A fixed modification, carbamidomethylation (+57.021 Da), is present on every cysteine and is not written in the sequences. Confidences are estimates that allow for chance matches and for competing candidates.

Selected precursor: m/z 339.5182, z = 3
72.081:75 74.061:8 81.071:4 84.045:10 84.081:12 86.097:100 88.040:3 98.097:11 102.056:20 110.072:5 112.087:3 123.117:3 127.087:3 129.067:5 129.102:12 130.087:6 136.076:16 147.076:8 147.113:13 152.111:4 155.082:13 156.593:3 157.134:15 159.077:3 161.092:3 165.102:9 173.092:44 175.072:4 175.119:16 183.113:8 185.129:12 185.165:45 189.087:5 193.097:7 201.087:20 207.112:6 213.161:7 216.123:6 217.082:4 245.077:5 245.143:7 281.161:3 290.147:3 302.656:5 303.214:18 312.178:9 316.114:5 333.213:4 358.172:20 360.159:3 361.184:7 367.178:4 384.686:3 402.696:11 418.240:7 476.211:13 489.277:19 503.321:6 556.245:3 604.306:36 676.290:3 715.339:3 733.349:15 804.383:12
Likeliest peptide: VIAEDADRK
Certainty: 99%
Formula: C42H73N13O16
Mass error: +2.9 ppm
Matched intensity: 75%
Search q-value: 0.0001
Protein match: Tropomyosin isoforms c/e (lev-11, Q27249)
Protein's organism: Caenorhabditis elegans
Observed mass: 1015.533 Da
Peak labels:
72.081 75 V immonium
74.061 8 y1++
81.071 4 ?
84.045 10 E-H2O immonium
84.081 12 K-NH3 immonium
86.097 100 L/I immonium
88.040 3 D immonium
98.097 11 ?
102.056 20 E immonium
110.072 5 ?
112.087 3 R-NH3 immonium
123.117 3 ?
127.087 3 ?
129.067 5 ?
129.102 12 y1-H2O
130.087 6 y1-NH3
136.076 16 ?
147.076 8 ?
147.113 13 y1
152.111 4 y2++
155.082 13 ?
156.593 3 ?
157.134 15 int. IA-CO
159.077 3 ?
161.092 3 ?
165.102 9 ?
173.092 44 int. AE-CO
175.072 4 ?
175.119 16 ?
183.113 8 ?
185.129 12 int. IA
185.165 45 a2
189.087 5 ?
193.097 7 ?
201.087 20 int. AE
207.112 6 ?
213.161 7 b2
216.123 6 ?
217.082 4 int. ED-CO
245.077 5 int. ED
245.143 7 y4++
281.161 3 ?
290.147 3 ?
302.656 5 y5++
303.214 18 y2
312.178 9 ?
316.114 5 int. AED
333.213 4 ?
358.172 20 y6-H2O++
360.159 3 ?
361.184 7 ?
367.178 4 y6++
384.686 3 ?
402.696 11 y7++
418.240 7 y3
476.211 13 ?
489.277 19 y4
503.321 6 ?
556.245 3 ?
604.306 36 y5
676.290 3 ?
715.339 3 y6-H2O
733.349 15 y6
804.383 12 y7

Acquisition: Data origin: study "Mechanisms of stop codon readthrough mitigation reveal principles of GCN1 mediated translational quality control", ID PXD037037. Organisms in this study: Caenorhabditis elegans and Homo sapiens. Protease for the digest: trypsin. Acquired on Q Exactive HF with HCD.